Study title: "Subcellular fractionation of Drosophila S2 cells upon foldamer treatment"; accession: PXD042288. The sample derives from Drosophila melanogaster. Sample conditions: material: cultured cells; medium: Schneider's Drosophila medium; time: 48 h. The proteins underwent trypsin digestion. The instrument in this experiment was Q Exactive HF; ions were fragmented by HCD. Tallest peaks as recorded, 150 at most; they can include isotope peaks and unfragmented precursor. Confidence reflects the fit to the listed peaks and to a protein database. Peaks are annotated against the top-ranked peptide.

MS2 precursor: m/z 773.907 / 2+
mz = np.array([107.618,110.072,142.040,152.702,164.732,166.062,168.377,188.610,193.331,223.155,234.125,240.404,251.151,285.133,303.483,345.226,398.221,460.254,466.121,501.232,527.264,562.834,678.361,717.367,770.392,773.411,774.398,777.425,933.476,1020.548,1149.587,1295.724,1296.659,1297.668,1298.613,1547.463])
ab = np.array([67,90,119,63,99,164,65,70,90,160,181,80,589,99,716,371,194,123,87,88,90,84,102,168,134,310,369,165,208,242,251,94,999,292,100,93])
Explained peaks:
ion	m/z
y3	345.226
y4	460.254
y6	678.361
y7	777.425
y10	1020.548
y11	1149.587
y12	1296.659
y13++	717.367
b2	251.151
b3	398.221
b4	527.264
b7	770.392
a2	223.155
immonium H	110.072
y12 13C	1297.668
Matches:
#1 LHFESGVVFAN[Deamidated]GIR 99%
Modified residues: deamidation on N11
Molecular formula: C71H107N19O20
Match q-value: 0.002
Precursor neutral mass: 1545.799 Da